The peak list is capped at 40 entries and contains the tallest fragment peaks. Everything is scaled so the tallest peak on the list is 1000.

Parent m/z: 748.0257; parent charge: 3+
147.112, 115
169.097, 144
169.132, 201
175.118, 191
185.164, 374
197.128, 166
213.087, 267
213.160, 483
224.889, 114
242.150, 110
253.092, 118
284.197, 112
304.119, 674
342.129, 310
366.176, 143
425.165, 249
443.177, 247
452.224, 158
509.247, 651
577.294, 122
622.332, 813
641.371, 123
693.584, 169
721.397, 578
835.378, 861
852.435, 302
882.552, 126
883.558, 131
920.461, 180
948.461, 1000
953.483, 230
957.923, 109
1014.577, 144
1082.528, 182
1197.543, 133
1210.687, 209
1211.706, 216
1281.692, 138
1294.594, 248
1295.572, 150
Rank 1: RC[Carbamidomethyl]FIEEIPDETMVIGNYR [0.99]
Modified residues: carbamidomethylation on C2
Precursor error: -0.2 ppm
Residues whose order the peaks leave open: R1-I4, N16-Y17
Fragment ions:
147.112, 115 [none]
169.097, 144 [none]
169.132, 201 [none]
175.118, 191 [y1]
185.164, 374 [internal VI-28]
197.128, 166 [none]
213.087, 267 [internal PD]
213.160, 483 [internal VI]
224.889, 114 [none]
242.150, 110 [none]
253.092, 118 [none]
284.197, 112 [none]
304.119, 674 [none]
342.129, 310 [internal PDE]
366.176, 143 [none]
425.165, 249 [none]
443.177, 247 [internal PDET]
452.224, 158 [y3]
509.247, 651 [y4]
577.294, 122 [b4]
622.332, 813 [y5]
641.371, 123 [none]
693.584, 169 [none]
721.397, 578 [y6]
835.378, 861 [b6]
852.435, 302 [y7]
882.552, 126 [none]
883.558, 131 [none]
920.461, 180 [a7]
948.461, 1000 [b7]
953.483, 230 [y8]
957.923, 109 [none]
1014.577, 144 [none]
1082.528, 182 [y9]
1197.543, 133 [y10]
1210.687, 209 [none]
1211.706, 216 [none]
1281.692, 138 [none]
1294.594, 248 [y11]
1295.572, 150 [none]

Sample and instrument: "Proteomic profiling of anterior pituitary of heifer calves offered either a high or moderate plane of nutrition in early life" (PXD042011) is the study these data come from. Derived from Bos taurus. Recorded for this sample: material: anterior pituitary; time: 21 weeks of age. Protein cleavage by trypsin. The instrument in this experiment was Q Exactive HF; ions were fragmented by HCD.